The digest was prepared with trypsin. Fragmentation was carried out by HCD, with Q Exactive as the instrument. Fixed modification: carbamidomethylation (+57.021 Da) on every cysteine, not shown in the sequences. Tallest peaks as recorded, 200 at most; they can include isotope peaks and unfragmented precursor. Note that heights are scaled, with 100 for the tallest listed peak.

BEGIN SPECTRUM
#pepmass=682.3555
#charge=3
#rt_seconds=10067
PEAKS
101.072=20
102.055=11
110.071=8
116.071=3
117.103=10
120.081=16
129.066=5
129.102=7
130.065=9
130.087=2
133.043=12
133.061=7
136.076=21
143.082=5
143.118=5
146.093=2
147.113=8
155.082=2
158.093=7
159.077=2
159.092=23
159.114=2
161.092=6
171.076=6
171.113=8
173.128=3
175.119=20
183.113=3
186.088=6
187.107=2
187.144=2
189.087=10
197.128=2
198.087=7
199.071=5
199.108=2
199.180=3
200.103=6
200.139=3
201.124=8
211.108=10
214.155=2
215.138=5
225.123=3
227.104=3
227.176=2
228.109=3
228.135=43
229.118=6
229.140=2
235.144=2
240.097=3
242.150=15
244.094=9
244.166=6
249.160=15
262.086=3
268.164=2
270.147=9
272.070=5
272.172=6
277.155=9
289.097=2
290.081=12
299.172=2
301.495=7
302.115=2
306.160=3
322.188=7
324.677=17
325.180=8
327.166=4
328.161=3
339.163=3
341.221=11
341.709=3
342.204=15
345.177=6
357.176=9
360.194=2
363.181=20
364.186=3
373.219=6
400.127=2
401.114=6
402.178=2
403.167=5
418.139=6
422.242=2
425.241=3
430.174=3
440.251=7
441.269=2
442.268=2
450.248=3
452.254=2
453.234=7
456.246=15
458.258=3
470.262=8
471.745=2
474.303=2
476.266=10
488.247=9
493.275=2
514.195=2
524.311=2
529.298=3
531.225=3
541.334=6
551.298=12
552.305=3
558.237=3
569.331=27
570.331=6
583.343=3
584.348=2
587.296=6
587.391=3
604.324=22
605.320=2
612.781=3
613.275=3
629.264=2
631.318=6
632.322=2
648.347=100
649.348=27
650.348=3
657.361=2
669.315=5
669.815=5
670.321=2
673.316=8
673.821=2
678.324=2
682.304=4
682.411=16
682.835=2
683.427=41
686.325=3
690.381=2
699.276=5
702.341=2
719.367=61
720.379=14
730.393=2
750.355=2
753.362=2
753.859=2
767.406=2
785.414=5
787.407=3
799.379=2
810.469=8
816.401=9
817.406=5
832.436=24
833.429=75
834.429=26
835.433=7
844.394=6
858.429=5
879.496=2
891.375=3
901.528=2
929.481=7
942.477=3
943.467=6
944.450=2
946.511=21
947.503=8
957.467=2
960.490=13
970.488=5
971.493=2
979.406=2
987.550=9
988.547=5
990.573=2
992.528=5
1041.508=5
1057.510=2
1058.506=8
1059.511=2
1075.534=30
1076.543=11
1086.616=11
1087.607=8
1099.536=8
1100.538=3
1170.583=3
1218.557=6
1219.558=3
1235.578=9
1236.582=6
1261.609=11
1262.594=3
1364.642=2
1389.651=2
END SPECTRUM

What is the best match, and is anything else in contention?
VQLDIIQCELNAPTQFR (confident)

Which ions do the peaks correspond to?
101.072 imm Q; 102.055 imm E; 120.081 imm F; 133.043 imm C(cam); 158.093 y1-NH3; 171.113 internal PT-CO; 175.119 y1; 186.088 internal NA; 199.108 internal PT; 199.180 internal II-CO; 200.139 a2; 201.124 internal LD-CO; 211.108 b2-NH3; 214.155 internal QL-CO; 227.176 internal II; 228.135 b2; 229.118 internal LD; 229.140 b2 isotope; 242.150 internal QL; 262.086 internal CE-CO; 270.147 internal APT; 272.070 internal CE-H2O; 289.097 internal QC; 290.081 internal CE; 299.172 internal LNA; 322.188 y2; 324.677 y5(2+); 325.180 y5(2+) isotope; 327.166 internal PTQ; 341.221 b3; 342.204 internal LDI; 357.176 internal QLD; 360.194 y6(2+); 400.127 internal QCE-H2O; 402.178 internal IQC; 403.167 internal CEL; 418.139 internal QCE; 450.248 y3; 456.246 b4; 470.262 internal QLDI; 531.225 internal IQCE; 541.334 a5; 551.298 y4; 552.305 y4 isotope; 569.331 b5; 570.331 b5 isotope; 631.318 y5-NH3; 632.322 y5-NH3 isotope; 648.347 y5; 649.348 y5 isotope; 650.348 y5 2nd isotope; 673.316 y11-H2O(2+); 673.821 y11-H2O(2+) isotope; 810.469 b7; 816.401 y7-NH3; 817.406 y7-NH3 isotope; 833.429 y7; 834.429 y7 isotope; 835.433 y7 2nd isotope; 929.481 y8-NH3; 946.511 y8; 1099.536 b9; 1100.538 b9 isotope; 1218.557 y10-NH3; 1219.558 y10-NH3 isotope; 1235.578 y10; 1236.582 y10 isotope

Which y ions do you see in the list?
y1, y2, y3, y4, y5, y6, y7, y8 and y10.

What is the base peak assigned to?
That peak, m/z 648.347, is y5: the last 5 residues (PTQFR), charge 1+.

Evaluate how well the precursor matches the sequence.
The calculated m/z comes out at 682.3543, for an error of +1.7 ppm.

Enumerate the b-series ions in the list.
b2, b3, b4, b5, b7 and b9.